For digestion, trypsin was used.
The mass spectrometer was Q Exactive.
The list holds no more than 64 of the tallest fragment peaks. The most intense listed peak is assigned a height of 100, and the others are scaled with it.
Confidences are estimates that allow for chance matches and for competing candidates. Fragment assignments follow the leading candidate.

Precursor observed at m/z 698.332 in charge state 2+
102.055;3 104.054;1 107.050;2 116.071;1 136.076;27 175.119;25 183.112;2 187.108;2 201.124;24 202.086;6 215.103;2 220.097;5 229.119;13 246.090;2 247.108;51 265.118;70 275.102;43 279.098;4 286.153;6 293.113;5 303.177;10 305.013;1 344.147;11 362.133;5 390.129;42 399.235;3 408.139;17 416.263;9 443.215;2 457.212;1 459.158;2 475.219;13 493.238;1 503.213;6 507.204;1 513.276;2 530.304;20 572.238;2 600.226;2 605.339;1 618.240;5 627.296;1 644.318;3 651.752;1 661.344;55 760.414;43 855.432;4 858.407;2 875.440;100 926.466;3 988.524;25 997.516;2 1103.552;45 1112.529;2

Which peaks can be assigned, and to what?
- y1, 175.119
- y2, 303.177
- y3, 416.263
- y4, 530.304
- y5, 661.344
- y6, 760.414
- y7, 875.440
- y8, 988.524
- y9, 1103.552
- b2, 293.113
- b3, 408.139
- y2-NH3, 286.153
- y3-NH3, 399.235
- y4-NH3, 513.276
- y5-NH3, 644.318
- y7-NH3, 858.407
- b2-H2O, 275.102
- b3-H2O, 390.129
- b4-H2O, 503.213
- b5-H2O, 618.240
- a1, 102.055
- a2, 265.118
- int(DV-CO), 187.108
- int(DI-CO), 201.124
- int(DV), 215.103
- int(DI), 229.119
- int(MN), 246.090
- int(YD), 279.098
- int(DID), 344.147
- int(DIDV), 443.215
- imm. M, 104.054
- imm. Y, 136.076

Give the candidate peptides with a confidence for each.
EYDIDVMNLQR
Posterior probability: 0.99

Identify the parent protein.
NADH dehydrogenase (ahpF, P42974), residues 275 to 285.

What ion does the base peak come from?
At m/z 875.440 the ion is y7, which denotes the last 7 residues (DVMNLQR), charge 1+.

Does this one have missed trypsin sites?
No, none.

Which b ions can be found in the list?
b2 and b3.